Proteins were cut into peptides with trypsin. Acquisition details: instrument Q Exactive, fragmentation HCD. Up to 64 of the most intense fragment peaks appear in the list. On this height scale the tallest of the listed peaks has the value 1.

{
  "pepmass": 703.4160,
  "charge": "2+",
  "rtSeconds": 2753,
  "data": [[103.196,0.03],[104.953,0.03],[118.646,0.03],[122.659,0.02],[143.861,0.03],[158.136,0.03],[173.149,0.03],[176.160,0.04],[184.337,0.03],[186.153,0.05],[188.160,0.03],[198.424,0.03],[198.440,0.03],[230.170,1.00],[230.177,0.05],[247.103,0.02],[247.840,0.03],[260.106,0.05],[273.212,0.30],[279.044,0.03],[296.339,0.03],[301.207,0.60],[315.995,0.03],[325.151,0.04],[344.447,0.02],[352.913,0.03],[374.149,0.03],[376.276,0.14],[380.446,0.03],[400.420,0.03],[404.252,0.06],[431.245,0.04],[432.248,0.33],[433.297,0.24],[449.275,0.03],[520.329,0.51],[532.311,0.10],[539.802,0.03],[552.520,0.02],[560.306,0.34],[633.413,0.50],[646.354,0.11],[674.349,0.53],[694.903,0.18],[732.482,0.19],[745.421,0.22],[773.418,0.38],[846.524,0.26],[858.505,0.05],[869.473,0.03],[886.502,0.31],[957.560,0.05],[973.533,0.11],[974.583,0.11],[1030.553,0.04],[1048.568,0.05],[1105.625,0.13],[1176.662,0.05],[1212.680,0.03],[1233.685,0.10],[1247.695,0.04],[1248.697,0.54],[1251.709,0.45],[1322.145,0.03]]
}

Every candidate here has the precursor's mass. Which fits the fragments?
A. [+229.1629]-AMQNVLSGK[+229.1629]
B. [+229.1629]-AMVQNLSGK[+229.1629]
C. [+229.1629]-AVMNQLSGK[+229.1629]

A, which is [+229.1629]-AMQNVLSGK[+229.1629].

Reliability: very high
Interpreted peaks: 230.170 whole tag, 260.106 int MQ, 273.212 a1, 301.207 b1, 374.149 int MQN, 376.276 y1, 404.252 a2, 432.248 b2, 433.297 y2, 520.329 y3, 532.311 a3, 560.306 b3, 633.413 y4, 646.354 a4, 674.349 b4, 694.903 parent-NH3^2+, 732.482 y5, 745.421 a5, 773.418 b5, 846.524 y6, 858.505 a6, 869.473 b6-NH3, 886.502 b6, 957.560 y7-NH3, 973.533 b7, 974.583 y7, 1030.553 b8, 1105.625 y8